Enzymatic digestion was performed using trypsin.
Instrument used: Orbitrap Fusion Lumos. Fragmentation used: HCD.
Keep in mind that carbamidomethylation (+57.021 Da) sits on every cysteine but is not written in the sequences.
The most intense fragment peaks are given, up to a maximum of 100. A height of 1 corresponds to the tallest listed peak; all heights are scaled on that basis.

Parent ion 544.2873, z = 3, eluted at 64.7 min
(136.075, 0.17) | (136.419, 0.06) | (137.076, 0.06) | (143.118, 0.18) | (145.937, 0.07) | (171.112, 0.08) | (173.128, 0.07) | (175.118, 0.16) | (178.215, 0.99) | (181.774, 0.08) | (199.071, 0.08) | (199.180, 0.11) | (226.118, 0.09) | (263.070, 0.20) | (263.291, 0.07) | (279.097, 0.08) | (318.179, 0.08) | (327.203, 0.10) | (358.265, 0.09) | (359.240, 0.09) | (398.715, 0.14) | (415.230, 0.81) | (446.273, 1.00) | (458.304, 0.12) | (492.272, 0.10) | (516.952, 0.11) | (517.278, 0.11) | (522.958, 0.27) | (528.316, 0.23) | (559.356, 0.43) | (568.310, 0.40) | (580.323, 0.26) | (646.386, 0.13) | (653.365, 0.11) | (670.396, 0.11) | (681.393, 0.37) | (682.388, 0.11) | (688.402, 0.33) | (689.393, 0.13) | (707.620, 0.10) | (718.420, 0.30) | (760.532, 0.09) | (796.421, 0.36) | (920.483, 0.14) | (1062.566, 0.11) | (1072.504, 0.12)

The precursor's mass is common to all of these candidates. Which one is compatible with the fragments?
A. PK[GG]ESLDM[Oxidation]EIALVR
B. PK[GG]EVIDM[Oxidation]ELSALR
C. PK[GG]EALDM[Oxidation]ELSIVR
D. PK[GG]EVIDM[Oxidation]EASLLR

B = PK[GG]EVIDM[Oxidation]ELSALR. Count of matched b and y ions: 2 for A, 10 for B, 2 for C and 8 for D.

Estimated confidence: 0.99
What each peak is: y1 = 175.118, b3-H2O²⁺ = 226.118, y3 = 359.240, b6²⁺ = 398.715, y4 = 446.273, parent-CH4SO³⁺ = 522.958, y5 = 559.356, b4 = 568.310, y6-H2O = 670.396, b5 = 681.393, y6 = 688.402, b6 = 796.421, b8 = 1072.504